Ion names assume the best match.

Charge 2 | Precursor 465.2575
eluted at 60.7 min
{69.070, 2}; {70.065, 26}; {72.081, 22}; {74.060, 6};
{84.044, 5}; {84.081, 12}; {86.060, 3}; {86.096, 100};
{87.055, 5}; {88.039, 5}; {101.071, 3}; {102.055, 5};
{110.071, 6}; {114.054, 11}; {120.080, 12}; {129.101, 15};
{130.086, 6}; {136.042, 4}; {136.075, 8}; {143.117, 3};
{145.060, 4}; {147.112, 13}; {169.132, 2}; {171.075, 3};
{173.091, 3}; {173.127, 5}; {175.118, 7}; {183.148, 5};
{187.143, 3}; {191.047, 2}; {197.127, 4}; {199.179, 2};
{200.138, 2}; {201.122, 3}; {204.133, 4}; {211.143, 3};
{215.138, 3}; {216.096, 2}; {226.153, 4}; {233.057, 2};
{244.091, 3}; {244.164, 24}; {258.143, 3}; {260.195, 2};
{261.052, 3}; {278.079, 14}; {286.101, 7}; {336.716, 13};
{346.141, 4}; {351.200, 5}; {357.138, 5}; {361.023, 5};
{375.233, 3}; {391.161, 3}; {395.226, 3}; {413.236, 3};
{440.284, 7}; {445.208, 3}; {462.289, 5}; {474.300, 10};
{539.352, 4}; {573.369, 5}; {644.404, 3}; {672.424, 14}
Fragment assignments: y1 +R at 175.118; y3 +TV at 375.233; y4 +V at 474.300; y5 +V at 573.369; y6 +A at 644.404; b1 +(ac)-A at 114.054; b2 +G at 171.075; b3 +D at 286.101; b4 +A at 357.138; a1 at 86.060; imm. V at 72.081; imm. T at 74.060; imm. D at 88.039
Peptide matches:
- (ac)-AGDAVVTVR - 0.99
Calculated monoisotopic mass: 928.4978 Da | Precursor error: +2.8 ppm | Bonds covered: 7 of 8 | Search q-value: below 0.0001 | Taxon: Sparus aurata | Measured neutral mass: 928.500 Da

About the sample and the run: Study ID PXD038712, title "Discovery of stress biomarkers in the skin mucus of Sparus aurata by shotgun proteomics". The origin of the sample is Sparus aurata. Conditions of this sample: material: skin mucus; treatment: repeated net-handling. Digestion was done with trypsin. What were the spectra measured on? Q Exactive.